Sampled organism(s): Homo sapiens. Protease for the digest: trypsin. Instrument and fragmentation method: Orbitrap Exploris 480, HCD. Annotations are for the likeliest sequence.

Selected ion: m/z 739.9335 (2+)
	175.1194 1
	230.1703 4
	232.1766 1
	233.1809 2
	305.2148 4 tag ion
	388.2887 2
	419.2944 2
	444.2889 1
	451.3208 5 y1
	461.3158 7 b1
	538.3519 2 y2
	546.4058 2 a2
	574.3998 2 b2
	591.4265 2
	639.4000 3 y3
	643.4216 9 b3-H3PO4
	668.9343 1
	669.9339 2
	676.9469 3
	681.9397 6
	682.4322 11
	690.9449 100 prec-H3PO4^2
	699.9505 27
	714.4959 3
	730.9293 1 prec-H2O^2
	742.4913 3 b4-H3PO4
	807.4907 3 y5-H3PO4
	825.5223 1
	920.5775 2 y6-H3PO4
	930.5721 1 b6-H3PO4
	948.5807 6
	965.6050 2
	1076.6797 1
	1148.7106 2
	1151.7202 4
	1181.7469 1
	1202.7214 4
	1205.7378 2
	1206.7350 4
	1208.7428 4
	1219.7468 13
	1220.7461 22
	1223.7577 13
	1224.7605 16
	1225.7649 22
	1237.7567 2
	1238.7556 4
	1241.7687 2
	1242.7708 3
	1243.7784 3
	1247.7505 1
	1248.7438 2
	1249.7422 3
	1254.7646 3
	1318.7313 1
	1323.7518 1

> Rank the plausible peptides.
(tmtpro)-RIS(ph)VTSK(tmtpro)
Reliability: 90%
Close rivals: (tmtpro)-RLS(ph)VTSK(tmtpro) 10%
The I/L forms fit the peaks equally well.

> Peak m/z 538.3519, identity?
The peak at m/z 538.3519 is assigned to y2, which represents the last 2 residues (SK), charge 1+.

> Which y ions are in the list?
y1, y2 and y3.

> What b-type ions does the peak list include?
b1 and b2.

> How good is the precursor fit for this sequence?
Against the calculated m/z of 739.9330, the error is +0.7 ppm.